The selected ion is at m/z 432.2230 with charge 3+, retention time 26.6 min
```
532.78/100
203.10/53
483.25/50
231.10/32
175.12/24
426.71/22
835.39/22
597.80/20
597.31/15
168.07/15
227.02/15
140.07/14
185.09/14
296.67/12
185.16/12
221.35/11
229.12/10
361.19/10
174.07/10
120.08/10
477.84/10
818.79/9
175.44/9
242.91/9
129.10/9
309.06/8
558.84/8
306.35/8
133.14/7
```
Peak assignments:
* 120.08 = imm F
* 175.12 = y1
* 203.10 = a2
* 229.12 = internal EV
* 231.10 = b2
* 296.67 = y4++
* 361.19 = y5++
* 426.71 = y6++
* 483.25 = y7++
* 532.78 = y8++
* 597.31 = y9++
* 835.39 = y6-NH3
Top hit: TEVLMENFRR (confident, 99%)
Theoretical neutral mass: 1293.6500 Da
Error: -2.1 ppm
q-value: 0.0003
Protein: RuvB-like 1 (RUVBL1, Q9Y265)
Location: 109-118
Organism: Homo sapiens
Precursor neutral mass: 1293.647 Da

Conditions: Sample: Homo sapiens. Conditions of this sample: treatment: bait: KAT6A-P300 fusion. Digested with trypsin. The fragmentation method was HCD, and the measurements were made on Orbitrap Exploris 480.